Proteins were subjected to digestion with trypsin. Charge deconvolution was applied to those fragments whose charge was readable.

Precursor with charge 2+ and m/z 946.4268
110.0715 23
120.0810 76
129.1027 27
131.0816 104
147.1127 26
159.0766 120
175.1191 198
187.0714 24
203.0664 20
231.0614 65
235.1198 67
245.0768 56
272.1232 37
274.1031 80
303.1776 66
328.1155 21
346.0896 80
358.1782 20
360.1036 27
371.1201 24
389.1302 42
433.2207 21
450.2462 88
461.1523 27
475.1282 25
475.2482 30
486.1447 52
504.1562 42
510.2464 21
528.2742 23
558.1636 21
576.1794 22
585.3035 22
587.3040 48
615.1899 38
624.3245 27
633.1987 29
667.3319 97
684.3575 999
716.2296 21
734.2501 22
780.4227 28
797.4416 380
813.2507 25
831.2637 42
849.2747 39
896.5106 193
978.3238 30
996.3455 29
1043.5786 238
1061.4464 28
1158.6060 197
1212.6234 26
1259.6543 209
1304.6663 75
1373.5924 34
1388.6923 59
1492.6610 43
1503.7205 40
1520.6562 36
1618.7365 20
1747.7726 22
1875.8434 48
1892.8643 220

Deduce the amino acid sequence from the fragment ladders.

The uncharged mass of the precursor at m/z 946.4268 (2+) is 1890.839 Da.

y series (read from the C-terminus; start 19.018, water plus a proton):
y1 175.1191: +156.1013 = R
y2 303.1776: +128.0585 = Q
y3 450.2462: +147.0686 = F
y4 587.3040: +137.0578 = H
y5 684.3575: +97.0535 = P
y6 797.4416: +113.0841 = L/I
y7 896.5106: +99.0690 = V
y8 1043.5786: +147.0680 = F
y9 1158.6060: +115.0274 = D
y10 1259.6543: +101.0483 = T
y11 1388.6923: +129.0380 = E
y12 1503.7205: +115.0282 = D
y13 1618.7365: +115.0160 = D
Last y -> MH+ (whole peptide): 273.11 = tentatively C(+57.02) + L/I, or S + W, order unknown

Series: b; read from: N-terminus; start: a proton (1.007):
b2 159.0766: +158.0693 = tentatively A + S, or G + T, order unknown
b3 274.1031: +115.0265 = D
b4 389.1302: +115.0271 = D
b5 504.1562: +115.0260 = D
b6 633.1987: +129.0425 = E
b7 734.2501: +101.0514 = T
b8 849.2747: +115.0246 = D
b9 996.3455: +147.0708 = F

The steps fix <gap 158.0693>DDDETDFVLPHFQR, where a mass stands for residues that they leave open. I and L are not distinguished.

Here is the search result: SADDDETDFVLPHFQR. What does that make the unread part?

- SA: calculated 158.069, observed 158.0693
The whole peptide comes to 1890.838 Da, against 1890.839 measured.

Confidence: high, 99%
Assignments: 175.1191: y1, 303.1776: y2, 450.2462: y3, 587.3040: y4, 684.3575: y5, 797.4416: y6, 896.5106: y7, 1043.5786: y8, 1158.6060: y9, 1259.6543: y10, 1388.6923: y11, 1503.7205: y12, 1618.7365: y13, 159.0766: b2, 274.1031: b3, 389.1302: b4, 504.1562: b5, 633.1987: b6, 734.2501: b7, 849.2747: b8, 996.3455: b9, 433.2207: y3-NH3, 667.3319: y5-NH3, 780.4227: y6-NH3, 371.1201: b4-H2O, 486.1447: b5-H2O, 615.1899: b6-H2O, 831.2637: b8-H2O, 978.3238: b9-H2O, 131.0816: a2, 187.0714: internal AD, 203.0664: internal DD-CO, 231.0614: internal DD, 235.1198: internal PH, 245.0768: internal DE, 346.0896: internal DDD, 360.1036: internal DDE, 461.1523: internal DDET, 475.1282: internal DDDE, 510.2464: internal PHFQ, 110.0715: Imm-H, 120.0810: Imm-F